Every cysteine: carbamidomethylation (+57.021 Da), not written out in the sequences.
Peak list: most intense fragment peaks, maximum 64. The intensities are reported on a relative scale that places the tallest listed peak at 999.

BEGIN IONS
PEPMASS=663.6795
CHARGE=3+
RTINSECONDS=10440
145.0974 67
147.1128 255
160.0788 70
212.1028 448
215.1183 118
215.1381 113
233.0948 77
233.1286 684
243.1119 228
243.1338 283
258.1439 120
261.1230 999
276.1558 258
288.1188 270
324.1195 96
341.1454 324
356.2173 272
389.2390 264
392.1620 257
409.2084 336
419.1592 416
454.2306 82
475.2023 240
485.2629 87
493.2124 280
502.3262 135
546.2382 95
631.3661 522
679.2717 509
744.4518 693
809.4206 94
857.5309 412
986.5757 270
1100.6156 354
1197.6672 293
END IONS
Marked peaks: 147.1128 y1 | 276.1558 y2 | 389.2390 y3 | 502.3262 y4 | 631.3661 y5 | 744.4518 y6 | 857.5309 y7 | 986.5757 y8 | 1100.6156 y9 | 1197.6672 y10 | 261.1230 b2 | 392.1620 b3 | 493.2124 b4 | 679.2717 b6 | 258.1439 y2-H2O | 243.1119 b2-H2O | 475.2023 b4-H2O | 546.2382 b5-H2O | 233.1286 a2 | 212.1028 internal PN | 215.1381 internal EL-CO | 233.0948 internal MT | 243.1338 internal EL | 288.1188 internal TAD | 341.1454 internal PNE | 356.2173 internal ELI | 419.1592 internal MTAD | 454.2306 internal LPNE | 485.2629 internal ELIE
Peptide: (ac)-AFMTADLPNELIELLEK
Conf.: probable, 90%
Modifications: acetylation on the N-terminus; Calculated mass: 1988.0176 Da; Share of listed intensity explained: 92%; Bonds covered: 14 of 16; Neutral mass: 1988.017 Da

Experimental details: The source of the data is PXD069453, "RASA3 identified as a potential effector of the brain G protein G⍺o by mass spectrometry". Derived from Mus musculus. The sample: material: whole brain lysate immunoprecipitate; treatment: anti-Gαo IP, GDP; dose: 100 µM nucleotide; extract: gel plug in-gel tryptic digest. Proteins were digested with trypsin. MS/MS acquired on Q Exactive Plus.